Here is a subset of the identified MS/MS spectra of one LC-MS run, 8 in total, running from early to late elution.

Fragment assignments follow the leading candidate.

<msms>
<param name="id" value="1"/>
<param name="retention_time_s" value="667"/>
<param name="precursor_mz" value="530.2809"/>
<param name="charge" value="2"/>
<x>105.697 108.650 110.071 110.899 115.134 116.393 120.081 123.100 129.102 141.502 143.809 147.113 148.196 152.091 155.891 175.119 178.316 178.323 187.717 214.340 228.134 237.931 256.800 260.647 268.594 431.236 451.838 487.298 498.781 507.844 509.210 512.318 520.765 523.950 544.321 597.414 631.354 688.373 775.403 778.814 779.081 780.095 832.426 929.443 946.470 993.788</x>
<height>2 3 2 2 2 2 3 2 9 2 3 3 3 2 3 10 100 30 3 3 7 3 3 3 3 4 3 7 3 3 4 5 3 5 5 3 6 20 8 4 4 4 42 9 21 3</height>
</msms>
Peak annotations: 175.12 -> y1; 228.13 -> b2; 431.24 -> y3; 544.32 -> y4; 631.35 -> y5; 688.37 -> y6; 775.40 -> y7; 832.43 -> y8; 929.44 -> y9-NH3; 946.47 -> y9
Call: INGSGSLQQR
Confidence: 99%
Observed mass: 1058.547 Da

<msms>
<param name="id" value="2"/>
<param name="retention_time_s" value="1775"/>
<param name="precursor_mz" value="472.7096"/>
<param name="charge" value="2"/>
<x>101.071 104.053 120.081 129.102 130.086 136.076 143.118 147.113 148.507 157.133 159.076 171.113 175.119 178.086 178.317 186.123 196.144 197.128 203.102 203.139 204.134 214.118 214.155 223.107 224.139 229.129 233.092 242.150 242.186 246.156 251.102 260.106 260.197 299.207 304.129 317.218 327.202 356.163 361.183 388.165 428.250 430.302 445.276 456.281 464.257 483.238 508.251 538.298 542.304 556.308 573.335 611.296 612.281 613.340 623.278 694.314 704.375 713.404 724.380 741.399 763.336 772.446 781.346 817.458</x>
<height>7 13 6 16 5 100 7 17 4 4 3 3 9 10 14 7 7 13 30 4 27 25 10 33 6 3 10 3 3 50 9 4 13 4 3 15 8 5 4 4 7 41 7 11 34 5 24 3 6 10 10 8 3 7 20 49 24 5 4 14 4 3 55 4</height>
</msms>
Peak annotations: 120.08 -> imm(F); 136.08 -> imm(Y); 159.08 -> internal-SA; 175.12 -> y1; 223.11 -> a2; 229.13 -> y2-NH3; 233.09 -> b2-H2O; 246.16 -> y2; 251.10 -> b2; 304.13 -> b3-H2O; 361.18 -> y3; 508.25 -> y4; 623.28 -> y5; 694.31 -> y6; 763.34 -> y7-H2O; 781.35 -> y7
Call: YSADFDAR
Confidence: 99%
Observed mass: 943.405 Da
Probable second peptide in the scan: QLMQQLGK (2+, m/z 473.26): 147.11 -> y1; 204.13 -> y2; 242.15 -> b2; 317.22 -> y3; 445.28 -> y4; 573.34 -> y5; 704.38 -> y6; 817.46 -> y7

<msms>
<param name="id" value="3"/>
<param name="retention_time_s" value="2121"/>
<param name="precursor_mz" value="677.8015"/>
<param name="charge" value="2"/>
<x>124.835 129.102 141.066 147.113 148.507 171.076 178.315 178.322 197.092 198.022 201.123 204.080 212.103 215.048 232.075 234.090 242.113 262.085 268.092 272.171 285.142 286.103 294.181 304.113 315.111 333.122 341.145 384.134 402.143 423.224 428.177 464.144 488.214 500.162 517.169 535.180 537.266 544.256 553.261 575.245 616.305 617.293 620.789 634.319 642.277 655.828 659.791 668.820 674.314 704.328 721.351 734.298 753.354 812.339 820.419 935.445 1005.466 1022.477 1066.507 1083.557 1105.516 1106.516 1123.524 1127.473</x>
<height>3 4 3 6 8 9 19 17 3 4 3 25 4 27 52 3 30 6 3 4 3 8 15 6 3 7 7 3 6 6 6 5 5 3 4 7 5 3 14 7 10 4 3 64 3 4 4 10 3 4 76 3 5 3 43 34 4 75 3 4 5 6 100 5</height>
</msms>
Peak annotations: 129.10 -> y1-H2O; 147.11 -> y1; 204.08 -> a2; 212.10 -> internal-PN; 232.08 -> b2; 234.09 -> internal-C(+57.02)T-CO; 262.09 -> internal-C(+57.02)T; 286.10 -> internal-TSD-H2O; 294.18 -> y2; 304.11 -> internal-TSD; 315.11 -> b3-H2O; 333.12 -> b3; 341.15 -> internal-PNE; 402.14 -> b4-H2O; 423.22 -> y3; 428.18 -> internal-SPNE; 464.14 -> internal-C(+57.02)TSD; 488.21 -> internal-PNEF; 517.17 -> b5-H2O; 535.18 -> b5; 537.27 -> y4; 553.26 -> y10-H2O^2+; 616.31 -> y5-H2O; 617.29 -> y5-NH3; 634.32 -> y5; 642.28 -> y11^2+; 704.33 -> y6-NH3; 721.35 -> y6; 820.42 -> y7; 935.45 -> y8; 1022.48 -> y9; 1105.52 -> y10-H2O; 1106.52 -> y10-H2O isotope; 1123.52 -> y10
Call: AC(+57.02)TSDVSPNEFK
Confidence: 99%
Observed mass: 1353.588 Da

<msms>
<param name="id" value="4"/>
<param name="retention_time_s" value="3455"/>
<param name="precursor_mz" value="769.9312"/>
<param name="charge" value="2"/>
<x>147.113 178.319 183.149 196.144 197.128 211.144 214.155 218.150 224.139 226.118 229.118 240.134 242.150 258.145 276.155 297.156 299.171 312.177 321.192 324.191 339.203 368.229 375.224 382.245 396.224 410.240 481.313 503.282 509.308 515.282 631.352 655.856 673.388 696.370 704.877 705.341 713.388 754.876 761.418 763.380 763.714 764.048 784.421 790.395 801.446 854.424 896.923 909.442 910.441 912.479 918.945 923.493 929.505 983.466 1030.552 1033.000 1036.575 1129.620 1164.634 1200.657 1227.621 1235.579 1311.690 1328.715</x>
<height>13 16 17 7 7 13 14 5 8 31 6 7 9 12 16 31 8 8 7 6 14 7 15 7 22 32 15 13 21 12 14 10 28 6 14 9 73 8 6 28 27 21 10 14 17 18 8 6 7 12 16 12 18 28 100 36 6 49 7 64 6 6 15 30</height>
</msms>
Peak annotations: 147.11 -> y1; 183.15 -> a2; 211.14 -> b2; 214.16 -> internal-LQ-CO; 226.12 -> internal-PQ; 229.12 -> internal-VE; 242.15 -> internal-LQ; 258.15 -> y2-H2O; 276.16 -> y2; 297.16 -> internal-PQA; 299.17 -> internal-QAV; 321.19 -> b3-H2O; 339.20 -> b3; 375.22 -> y3; 382.25 -> a4; 396.22 -> internal-PQAV; 410.24 -> b4; 481.31 -> a5; 503.28 -> y4; 509.31 -> b5; 655.86 -> y12-H2O^2+; 673.39 -> y6; 704.88 -> y13-NH3^2+; 713.39 -> y13^2+; 761.42 -> p-NH3^2+; 784.42 -> y7-NH3; 801.45 -> y7; 912.48 -> y8-NH3; 923.49 -> b9; 929.51 -> y8; 1030.55 -> y9; 1036.58 -> b10; 1129.62 -> y10; 1164.63 -> b11; 1200.66 -> y11; 1311.69 -> y12-NH3; 1328.72 -> y12
Call: LPQAVTQQGLQVEK
Confidence: 99%
Observed mass: 1537.848 Da

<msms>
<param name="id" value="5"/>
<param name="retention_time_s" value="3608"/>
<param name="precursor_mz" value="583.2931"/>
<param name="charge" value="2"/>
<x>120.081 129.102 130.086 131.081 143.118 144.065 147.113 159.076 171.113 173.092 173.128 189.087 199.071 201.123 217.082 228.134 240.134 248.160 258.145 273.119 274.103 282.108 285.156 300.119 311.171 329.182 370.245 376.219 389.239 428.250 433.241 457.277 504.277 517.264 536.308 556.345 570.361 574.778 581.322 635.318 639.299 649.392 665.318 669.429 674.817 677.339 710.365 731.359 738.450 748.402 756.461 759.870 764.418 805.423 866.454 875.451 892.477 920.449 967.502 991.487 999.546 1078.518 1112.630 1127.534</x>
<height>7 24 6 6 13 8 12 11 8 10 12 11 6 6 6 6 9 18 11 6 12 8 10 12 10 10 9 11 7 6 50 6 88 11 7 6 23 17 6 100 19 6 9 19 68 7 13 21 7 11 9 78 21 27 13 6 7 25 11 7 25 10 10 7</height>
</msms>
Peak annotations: 120.08 -> imm(F); 129.10 -> y1-H2O; 130.09 -> y1-NH3; 147.11 -> y1; 258.15 -> y2-H2O; 274.10 -> b3; 389.24 -> y3; 536.31 -> y4; 574.78 -> p-NH3^2+; 649.39 -> y5; 764.42 -> y6; 875.45 -> y7-NH3; 892.48 -> y7
Call: GDTQDLFLEK
Confidence: 90%
Observed mass: 1164.572 Da
Probable second peptide in the scan: IKGVTAVSADGLMAGGATK (3+, m/z 582.99): 248.16 -> y2; 376.22 -> y4; 433.24 -> y5; 504.28 -> y6; 570.36 -> b6; 635.32 -> y7; 669.43 -> b7; 748.40 -> y8; 756.46 -> b8; 805.42 -> y9; 920.45 -> y10; 991.49 -> y11; 999.55 -> b11; 1078.52 -> y12; 1112.63 -> b12

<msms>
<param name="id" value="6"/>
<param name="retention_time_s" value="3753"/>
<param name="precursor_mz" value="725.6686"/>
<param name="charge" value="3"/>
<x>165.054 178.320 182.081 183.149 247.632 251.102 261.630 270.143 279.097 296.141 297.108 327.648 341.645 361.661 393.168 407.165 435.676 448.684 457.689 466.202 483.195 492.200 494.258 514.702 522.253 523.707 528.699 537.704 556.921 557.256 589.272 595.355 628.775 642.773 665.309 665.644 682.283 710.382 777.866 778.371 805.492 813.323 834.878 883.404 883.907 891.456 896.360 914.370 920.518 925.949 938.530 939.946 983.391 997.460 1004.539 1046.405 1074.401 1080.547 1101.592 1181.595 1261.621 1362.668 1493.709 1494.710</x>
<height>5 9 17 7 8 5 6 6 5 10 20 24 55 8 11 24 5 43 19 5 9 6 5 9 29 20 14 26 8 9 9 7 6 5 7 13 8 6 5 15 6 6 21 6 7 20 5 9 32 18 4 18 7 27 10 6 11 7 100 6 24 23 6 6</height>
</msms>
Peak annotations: 182.08 -> y1; 261.63 -> b6^2+; 279.10 -> y2-H2O; 297.11 -> y2; 341.65 -> b7^2+; 407.17 -> b8^2+; 448.68 -> b9-H2O^2+; 457.69 -> b9^2+; 494.26 -> y8-NH3^2+; 522.25 -> b6; 528.70 -> b10-H2O^2+; 537.70 -> b10^2+; 595.36 -> internal-PIIRD; 642.77 -> b12^2+; 682.28 -> b7; 778.37 -> y6; 813.32 -> b8; 834.88 -> b15^2+; 883.40 -> b16^2+; 883.91 -> b16^2+ isotope; 891.46 -> y7; 896.36 -> b9-H2O; 914.37 -> b9; 939.95 -> b17^2+; 997.46 -> b18^2+; 1004.54 -> y8; 1046.41 -> a10; 1074.40 -> b10; 1101.59 -> y9; 1261.62 -> y10; 1362.67 -> y11; 1493.71 -> y12; 1494.71 -> y12 isotope
Call: GRGGGHC(+57.02)MTC(+57.02)PIIRDPIDY
Confidence: 99%
Observed mass: 2173.984 Da

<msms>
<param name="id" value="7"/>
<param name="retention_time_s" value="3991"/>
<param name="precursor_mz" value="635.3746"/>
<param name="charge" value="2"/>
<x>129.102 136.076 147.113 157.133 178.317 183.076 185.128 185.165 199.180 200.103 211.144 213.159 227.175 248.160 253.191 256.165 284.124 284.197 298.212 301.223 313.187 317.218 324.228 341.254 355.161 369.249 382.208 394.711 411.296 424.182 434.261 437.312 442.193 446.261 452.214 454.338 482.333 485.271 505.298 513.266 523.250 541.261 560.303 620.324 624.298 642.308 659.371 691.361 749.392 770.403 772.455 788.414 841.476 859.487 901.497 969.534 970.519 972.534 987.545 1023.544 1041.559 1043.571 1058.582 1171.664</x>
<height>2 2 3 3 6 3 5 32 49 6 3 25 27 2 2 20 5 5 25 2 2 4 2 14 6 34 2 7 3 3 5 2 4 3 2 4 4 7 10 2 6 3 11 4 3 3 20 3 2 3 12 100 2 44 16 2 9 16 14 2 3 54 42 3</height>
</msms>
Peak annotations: 129.10 -> y1-H2O; 147.11 -> y1; 157.13 -> internal-IA-CO; 185.13 -> internal-IA; 199.18 -> a2; 211.14 -> internal-LP; 227.18 -> b2; 248.16 -> y2; 256.17 -> internal-IAA; 284.12 -> internal-PAD; 298.21 -> b3; 341.25 -> a4; 355.16 -> internal-PADA; 369.25 -> b4; 394.71 -> y8^2+; 434.26 -> y4; 442.19 -> internal-PADAS; 454.34 -> a5; 482.33 -> b5; 505.30 -> y5; 541.26 -> internal-PADASV; 620.32 -> y6; 691.36 -> y7; 770.40 -> y8-H2O; 788.41 -> y8; 901.50 -> y9; 972.53 -> y10; 1043.57 -> y11
Call: IIAALPADASVTK
Confidence: 99%
Observed mass: 1268.735 Da

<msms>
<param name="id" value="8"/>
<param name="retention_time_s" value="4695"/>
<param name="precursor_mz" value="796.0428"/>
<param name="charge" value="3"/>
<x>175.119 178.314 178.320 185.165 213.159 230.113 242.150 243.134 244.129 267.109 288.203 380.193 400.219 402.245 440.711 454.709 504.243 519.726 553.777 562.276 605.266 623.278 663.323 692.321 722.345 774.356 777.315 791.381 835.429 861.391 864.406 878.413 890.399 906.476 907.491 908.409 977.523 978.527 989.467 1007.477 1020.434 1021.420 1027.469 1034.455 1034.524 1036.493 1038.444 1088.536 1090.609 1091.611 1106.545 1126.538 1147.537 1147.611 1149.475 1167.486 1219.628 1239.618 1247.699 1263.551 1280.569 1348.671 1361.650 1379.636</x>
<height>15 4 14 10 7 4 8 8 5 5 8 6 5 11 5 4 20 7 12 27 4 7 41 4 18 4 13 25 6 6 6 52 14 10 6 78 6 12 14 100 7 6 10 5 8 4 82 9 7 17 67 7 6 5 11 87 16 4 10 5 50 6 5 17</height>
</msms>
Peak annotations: 175.12 -> y1; 185.17 -> internal-IV-CO; 213.16 -> internal-IV; 230.11 -> internal-QT; 243.13 -> internal-IE; 267.11 -> b2; 288.20 -> y2; 380.19 -> b3; 402.25 -> y3; 454.71 -> b8^2+; 504.24 -> b9^2+; 519.73 -> y8^2+; 553.78 -> b10^2+; 562.28 -> y4; 605.27 -> b5-H2O; 623.28 -> b5; 663.32 -> y5; 774.36 -> y6-NH3; 777.32 -> b7-H2O; 791.38 -> y6; 861.39 -> y7-NH3; 878.41 -> y7; 890.40 -> b8-H2O; 908.41 -> b8; 989.47 -> b9-H2O; 1007.48 -> b9; 1020.43 -> y8-H2O; 1021.42 -> y8-NH3; 1038.44 -> y8; 1088.54 -> b10-H2O; 1106.55 -> b10; 1149.48 -> y9-H2O; 1167.49 -> y9; 1219.63 -> b11; 1263.55 -> y10-NH3; 1280.57 -> y10; 1348.67 -> b12; 1379.64 -> y11
Call: EHLNEGDIVVIEC(+57.02)SQTC(+57.02)NIR
Confidence: 99%
Observed mass: 2385.107 Da

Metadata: Immunoprecipitation with anti-THP+EHP antibody; urea denaturation, TCEP reduction, chloroacetamide alkylation, PNGase F deglycosylation, trypsin/LysC or chymotrypsin digestion, C18 cleanup; Orbitrap Fusion Lumos (CID or EThcD) or Exploris 480 with FAIMS. Sample conditions: organism: Homo sapiens; method: Orbitrap Fusion Lumos, trypsin digest, EThcD. Protein digestion was performed with trypsin. The spectra were recorded with HCD fragmentation.